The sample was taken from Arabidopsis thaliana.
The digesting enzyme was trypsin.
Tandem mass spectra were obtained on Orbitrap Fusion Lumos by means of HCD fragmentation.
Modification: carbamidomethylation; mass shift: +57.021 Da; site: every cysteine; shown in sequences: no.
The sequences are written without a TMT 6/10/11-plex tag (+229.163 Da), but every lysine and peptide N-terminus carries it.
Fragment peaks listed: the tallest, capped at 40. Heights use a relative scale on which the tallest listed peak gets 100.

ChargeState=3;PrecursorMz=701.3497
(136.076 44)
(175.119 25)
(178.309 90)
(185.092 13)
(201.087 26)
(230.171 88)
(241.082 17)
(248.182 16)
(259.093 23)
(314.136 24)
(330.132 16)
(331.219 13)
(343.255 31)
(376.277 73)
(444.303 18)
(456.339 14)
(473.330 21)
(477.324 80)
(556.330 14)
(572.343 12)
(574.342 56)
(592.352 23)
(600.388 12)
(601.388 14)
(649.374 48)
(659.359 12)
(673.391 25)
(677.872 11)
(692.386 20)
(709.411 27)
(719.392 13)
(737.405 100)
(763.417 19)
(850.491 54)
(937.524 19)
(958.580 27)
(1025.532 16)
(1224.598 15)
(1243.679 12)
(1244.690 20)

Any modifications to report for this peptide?
Negative.

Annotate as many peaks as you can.
376.277 y(1) +K, 477.324 y(2) +T, 592.352 y(3) +D, 649.374 y(4) +G, 763.417 y(5) +N, 343.255 b(1) +L, 574.342 b(4) +GSS, 737.405 b(5) +Y, 850.491 b(6) +L, 937.524 b(7) +S, 1224.598 b(10) +GDD, 556.330 b(4)-H2O, 719.392 b(5)-H2O, 709.411 a(5), 136.076 imm Y, 230.171 cleaved tag

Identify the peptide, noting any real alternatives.
LGSSYLSGDDDNGDTK
Certainty: confident